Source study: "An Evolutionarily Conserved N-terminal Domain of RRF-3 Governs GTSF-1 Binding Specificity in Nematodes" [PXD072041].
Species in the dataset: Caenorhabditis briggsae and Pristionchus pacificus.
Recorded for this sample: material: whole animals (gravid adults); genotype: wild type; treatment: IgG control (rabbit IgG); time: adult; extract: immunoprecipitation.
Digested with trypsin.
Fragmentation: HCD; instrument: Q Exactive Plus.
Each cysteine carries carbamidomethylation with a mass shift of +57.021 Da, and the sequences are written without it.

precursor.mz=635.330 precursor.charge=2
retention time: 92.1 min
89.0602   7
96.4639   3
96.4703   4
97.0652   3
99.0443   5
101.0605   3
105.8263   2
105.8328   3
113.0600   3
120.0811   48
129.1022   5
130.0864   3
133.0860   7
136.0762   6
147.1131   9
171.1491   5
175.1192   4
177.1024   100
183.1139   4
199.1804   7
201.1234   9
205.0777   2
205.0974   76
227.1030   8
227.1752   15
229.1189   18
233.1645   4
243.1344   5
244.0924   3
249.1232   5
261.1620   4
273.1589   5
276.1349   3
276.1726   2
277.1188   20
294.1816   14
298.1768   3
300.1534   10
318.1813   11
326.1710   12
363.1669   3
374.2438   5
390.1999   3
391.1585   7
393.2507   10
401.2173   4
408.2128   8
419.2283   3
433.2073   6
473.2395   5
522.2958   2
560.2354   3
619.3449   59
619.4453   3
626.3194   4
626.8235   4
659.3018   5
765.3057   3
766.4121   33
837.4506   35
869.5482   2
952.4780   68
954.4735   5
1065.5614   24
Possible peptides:
1. GFLDAFPEVFK (near certain)
Modified residues: none; Molecular formula: C63H88N12O16; Calculated monoisotopic mass: 1268.6441 Da; Backbone bonds with an ion: 9 of 10; Protein's organism: Pristionchus pacificus; Observed mass: 1268.645 Da; Residues whose order the peaks leave open: G1-F2
Fragment matches: y1 at 147.1131 | y2 at 294.1816 | y3 at 393.2507 | y4 at 522.2958 | y5 at 619.3449 | y6 at 766.4121 | y7 at 837.4506 | y7^2+ at 419.2283 | y8 at 952.4780 | y9 at 1065.5614 | b2 at 205.0974 | b3 at 318.1813 | b4 at 433.2073 | y1-H2O at 129.1022 | y1-NH3 at 130.0864 | y2-H2O at 276.1726 | a2 at 177.1024 | precursor-H2O^2+ at 626.3194 | LD-CO internal at 201.1234 | PE internal at 227.1030 | LD internal at 229.1189 | FL-CO internal at 233.1645 | FL internal at 261.1620 | LDA internal at 300.1534 | PEV internal at 326.1710 | FPEV internal at 473.2395 | immonium F at 120.0811 | precursor-H2O^2+ isotope at 626.8235